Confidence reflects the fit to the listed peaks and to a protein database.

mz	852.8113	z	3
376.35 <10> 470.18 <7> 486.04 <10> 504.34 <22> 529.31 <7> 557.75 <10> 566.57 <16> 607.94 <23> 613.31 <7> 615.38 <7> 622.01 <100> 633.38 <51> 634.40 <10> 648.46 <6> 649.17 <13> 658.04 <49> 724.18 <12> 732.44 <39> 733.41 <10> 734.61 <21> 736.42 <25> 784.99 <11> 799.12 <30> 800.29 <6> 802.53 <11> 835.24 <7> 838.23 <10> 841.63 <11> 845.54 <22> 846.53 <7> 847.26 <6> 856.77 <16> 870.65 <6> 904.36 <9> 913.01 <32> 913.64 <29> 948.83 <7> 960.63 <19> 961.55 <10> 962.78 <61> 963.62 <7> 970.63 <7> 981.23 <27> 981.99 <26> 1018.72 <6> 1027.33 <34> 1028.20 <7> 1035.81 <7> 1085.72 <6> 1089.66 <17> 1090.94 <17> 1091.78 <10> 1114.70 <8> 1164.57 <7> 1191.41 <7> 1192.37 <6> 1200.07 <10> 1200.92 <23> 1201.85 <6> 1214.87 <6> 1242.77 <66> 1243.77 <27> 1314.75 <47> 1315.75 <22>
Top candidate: [+229.1629]-K[+229.1629]NTPASGQPQEDLVEQK[+229.1629]
Est. probability: 0.99
Molecular formula: C102[13C]12H189N26[15N]3O36 | Precursor error: -1.7 ppm | Share of listed intensity explained: 68% | Bond coverage: 12 of 16 | From protein: Complement factor I (Cfi, Q9WUW3) | Organism: Rattus norvegicus | Precursor neutral mass: 2555.412 Da | Order not shown by the fragments: K1-T3, P4-A5, P9-Q10
Annotation:
  622.01 b8++
  1242.77 b8+
  962.78 b14++
  633.38 y3+
  658.04 y9++
  1314.75 y9+
  732.44 y4+
  1027.33 b15++
  913.01 b13++
  799.12 b11++
  1243.77 b8+ 13C
  504.34 y2+
  1315.75 y9+ 13C
  845.54 y5+
  734.61 b10++
  960.63 y6+
  1089.66 y7+
  1090.94 b16++
  856.77 b12++
  802.53 b3+
  784.99 y12-H2O++
  376.35 y1+
  634.40 y3+ 13C
  961.55 y6+ 13C
  733.41 y4+ 13C
  486.04 b5++
  1114.70 b7+
  846.53 y5+ 13C
  970.63 b5+
  529.31 b6++
  615.38 y3-H2O+

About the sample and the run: Sample origin: Rattus norvegicus. The sample: strain: Han Wistar (RjHan:WI); time: 12 weeks on diet; diet: CDAA and CSAA animals mixed in one TMT plex. Proteins were proteolysed with trypsin. Instrument: Orbitrap Fusion Lumos, CID. Fragment m/z values are accurate only to about 0.5.